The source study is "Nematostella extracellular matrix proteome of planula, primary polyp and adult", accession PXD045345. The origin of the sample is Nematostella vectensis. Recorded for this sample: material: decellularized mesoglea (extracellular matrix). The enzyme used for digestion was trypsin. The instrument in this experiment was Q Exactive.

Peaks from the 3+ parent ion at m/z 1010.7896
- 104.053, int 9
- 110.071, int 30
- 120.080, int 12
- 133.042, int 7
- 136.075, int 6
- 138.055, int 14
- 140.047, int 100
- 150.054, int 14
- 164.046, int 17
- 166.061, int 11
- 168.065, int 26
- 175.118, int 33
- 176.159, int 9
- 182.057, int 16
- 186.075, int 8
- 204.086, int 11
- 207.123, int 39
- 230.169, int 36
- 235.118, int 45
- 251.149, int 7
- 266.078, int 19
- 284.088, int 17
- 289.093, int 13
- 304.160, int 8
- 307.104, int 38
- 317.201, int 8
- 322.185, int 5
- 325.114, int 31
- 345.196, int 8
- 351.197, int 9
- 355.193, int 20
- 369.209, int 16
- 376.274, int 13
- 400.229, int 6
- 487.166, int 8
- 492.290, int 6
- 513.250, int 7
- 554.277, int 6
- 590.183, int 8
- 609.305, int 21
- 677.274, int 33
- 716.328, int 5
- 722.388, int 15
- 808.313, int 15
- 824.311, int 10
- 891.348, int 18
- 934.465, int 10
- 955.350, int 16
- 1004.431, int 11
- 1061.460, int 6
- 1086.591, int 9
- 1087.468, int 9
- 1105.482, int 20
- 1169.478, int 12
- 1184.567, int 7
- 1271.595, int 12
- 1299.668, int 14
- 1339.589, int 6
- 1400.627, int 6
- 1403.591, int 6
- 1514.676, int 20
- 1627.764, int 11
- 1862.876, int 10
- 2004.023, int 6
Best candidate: [TMT6plex]-DGC[Carbamidomethyl]DMM[Oxidation]ITPHLNESSSEFNQAVFR
Est. probability: 0.80
Alternatives: [TMT6plex]-DGC[Carbamidomethyl]DM[Oxidation]MITPHLNESSSEFNQAVFR - 0.20
The doubt is over which residue is modified.
Protein match: Uncharacterized protein (NEMVEDRAFT_v1g246196, A7SMH2) | Species: Nematostella vectensis
Fragment assignments (top candidate):
mz,ion
104.053,imm(M)
110.071,imm(H)
120.080,imm(F)
133.042,imm(C(cam))
175.118,y1+
230.169,cleaved tag
317.201,a1+
322.185,y2+
345.196,b1+
492.290,y4+
677.274,b4+
808.313,b5+
891.348,b6-CH4SO+
955.350,b6+
1004.431,b7-CH4SO+
1105.482,b8-CH4SO+
1169.478,b8+
1184.567,y10+
1271.595,y11+
1339.589,b10-CH4SO+
1400.627,y12+
1403.591,b10+
1514.676,y13+
1627.764,y14+